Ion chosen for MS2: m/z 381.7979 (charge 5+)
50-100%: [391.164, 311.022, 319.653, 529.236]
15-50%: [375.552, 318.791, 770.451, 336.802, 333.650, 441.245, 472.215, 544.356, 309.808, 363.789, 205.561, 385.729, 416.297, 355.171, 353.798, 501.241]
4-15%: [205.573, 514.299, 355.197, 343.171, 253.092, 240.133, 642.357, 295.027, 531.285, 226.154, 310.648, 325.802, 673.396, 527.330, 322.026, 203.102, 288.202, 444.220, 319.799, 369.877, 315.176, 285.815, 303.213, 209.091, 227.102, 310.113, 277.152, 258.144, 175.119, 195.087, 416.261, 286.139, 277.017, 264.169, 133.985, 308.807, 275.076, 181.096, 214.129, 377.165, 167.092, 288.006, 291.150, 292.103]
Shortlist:
* RGEEGHDPKEPEQLRK [99%]
Modifications: none
Calculated mass: 1903.9500 Da
Error: +1.6 ppm
Intensity explained: 52%
Cleavages seen: 12 of 15
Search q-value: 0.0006
Protein: Heterogeneous nuclear ribonucleoprotein A3 (Hnrnpa3, Q8BG05)
Protein positions: 21-36
Precursor neutral mass: 1903.953 Da
Order not fixed by the main ion series: R1-G2, K9-E10, R15-K16
Ions assigned: b7++ 391.164, b5 529.236, y9+++ 375.552, y6 770.451, b6++ 333.650, y7-H2O++ 441.245, b4 472.215, y4 544.356, y6++ 385.729, y3 416.297, a5 501.241, y8++ 514.299, internal-PKE 355.197, b3 343.171, internal-HD 253.092, internal-KE-H2O 240.133, internal-PK 226.154, y5 673.396, y4-NH3 527.330, a4 444.220, a3 315.176, y2 303.213, internal-EP-H2O 209.091, internal-EP 227.102, internal-GHD 310.113, internal-KE 258.144, internal-GH 195.087, y4-NH3++ 264.169, b2 214.129, internal-GH-CO 167.092

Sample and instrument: The sample originates from Mus musculus. Sample conditions: genotype: wild type; treatment: IgG control pull-down. Digestion was done with trypsin. Instrument = Q Exactive; fragmentation = HCD.